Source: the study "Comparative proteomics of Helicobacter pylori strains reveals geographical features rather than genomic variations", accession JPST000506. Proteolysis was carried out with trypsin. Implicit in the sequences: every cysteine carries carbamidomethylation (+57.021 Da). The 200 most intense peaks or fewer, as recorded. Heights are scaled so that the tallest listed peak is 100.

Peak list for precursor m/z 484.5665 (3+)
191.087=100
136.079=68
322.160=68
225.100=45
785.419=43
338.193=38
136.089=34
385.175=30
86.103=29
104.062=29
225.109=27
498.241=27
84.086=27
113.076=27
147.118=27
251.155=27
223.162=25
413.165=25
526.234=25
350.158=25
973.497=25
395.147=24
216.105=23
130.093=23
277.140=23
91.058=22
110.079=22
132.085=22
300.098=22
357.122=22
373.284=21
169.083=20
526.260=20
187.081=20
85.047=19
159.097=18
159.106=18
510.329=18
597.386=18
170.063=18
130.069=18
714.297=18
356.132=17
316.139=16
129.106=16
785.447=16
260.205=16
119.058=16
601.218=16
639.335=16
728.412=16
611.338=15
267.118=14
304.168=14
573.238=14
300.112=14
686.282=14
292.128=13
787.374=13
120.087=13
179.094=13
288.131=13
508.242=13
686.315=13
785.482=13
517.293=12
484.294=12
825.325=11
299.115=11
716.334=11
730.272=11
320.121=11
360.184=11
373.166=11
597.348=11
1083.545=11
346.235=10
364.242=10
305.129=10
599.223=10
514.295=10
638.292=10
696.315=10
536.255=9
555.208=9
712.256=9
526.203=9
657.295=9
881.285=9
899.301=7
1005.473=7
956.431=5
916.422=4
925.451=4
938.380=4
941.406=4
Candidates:
#1 YWEGMGMSHIIK: near certain
Theoretical neutral mass: 1450.6737 Da
Intensity explained: 21%
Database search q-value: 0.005
Observed mass: 1450.678 Da
Ion assignments:
y1-H2O	129.106
y1-NH3	130.093
a1	136.079
y1	147.118
imm(W)	159.097
y2	260.205
a2	322.160
b2	350.158
y3	373.284
y4	510.329
y5	597.386
y6	728.412
y7	785.447
y9-NH3	956.431
y9	973.497